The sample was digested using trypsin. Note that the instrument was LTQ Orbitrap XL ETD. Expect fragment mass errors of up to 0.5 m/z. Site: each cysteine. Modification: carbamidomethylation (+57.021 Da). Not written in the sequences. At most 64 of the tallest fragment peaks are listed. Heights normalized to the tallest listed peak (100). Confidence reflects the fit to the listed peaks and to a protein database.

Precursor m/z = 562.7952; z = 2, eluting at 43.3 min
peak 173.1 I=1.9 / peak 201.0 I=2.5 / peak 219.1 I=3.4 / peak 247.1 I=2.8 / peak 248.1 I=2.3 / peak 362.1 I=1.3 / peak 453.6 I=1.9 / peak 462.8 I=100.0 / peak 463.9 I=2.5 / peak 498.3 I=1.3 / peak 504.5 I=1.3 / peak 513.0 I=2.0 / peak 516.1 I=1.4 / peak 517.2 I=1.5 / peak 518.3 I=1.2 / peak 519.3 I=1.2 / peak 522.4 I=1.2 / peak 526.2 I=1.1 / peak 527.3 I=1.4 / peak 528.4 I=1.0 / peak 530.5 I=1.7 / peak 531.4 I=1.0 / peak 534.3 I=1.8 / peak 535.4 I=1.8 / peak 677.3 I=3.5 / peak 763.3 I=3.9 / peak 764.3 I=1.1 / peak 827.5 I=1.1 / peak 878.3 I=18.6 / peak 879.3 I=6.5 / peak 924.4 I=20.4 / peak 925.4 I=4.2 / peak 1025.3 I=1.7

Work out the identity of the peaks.
y8 (924.4); y8++ (462.8); b2 (201.0); y8 13C (925.4)

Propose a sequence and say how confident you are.
1) SIPSYLTDTK, almost certain, 99%